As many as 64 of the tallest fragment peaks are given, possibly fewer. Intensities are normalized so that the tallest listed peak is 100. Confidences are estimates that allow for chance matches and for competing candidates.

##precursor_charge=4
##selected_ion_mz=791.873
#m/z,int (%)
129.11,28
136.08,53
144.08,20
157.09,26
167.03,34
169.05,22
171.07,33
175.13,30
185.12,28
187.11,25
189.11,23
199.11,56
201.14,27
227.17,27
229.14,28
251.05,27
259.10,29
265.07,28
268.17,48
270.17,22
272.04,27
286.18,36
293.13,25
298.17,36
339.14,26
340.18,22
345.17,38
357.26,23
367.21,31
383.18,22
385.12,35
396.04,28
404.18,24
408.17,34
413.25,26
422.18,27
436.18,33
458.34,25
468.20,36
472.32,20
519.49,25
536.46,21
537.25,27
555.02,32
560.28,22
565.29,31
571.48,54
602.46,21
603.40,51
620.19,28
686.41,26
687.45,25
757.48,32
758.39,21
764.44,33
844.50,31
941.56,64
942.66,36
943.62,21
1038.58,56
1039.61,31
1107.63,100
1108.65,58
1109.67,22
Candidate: unassigned
Observed mass: 3163.463 Da

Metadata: Sample: Mus musculus. For these measurements the instrument was Orbitrap Fusion Lumos. Low-resolution MS/MS; allow 0.5 m/z on fragment masses.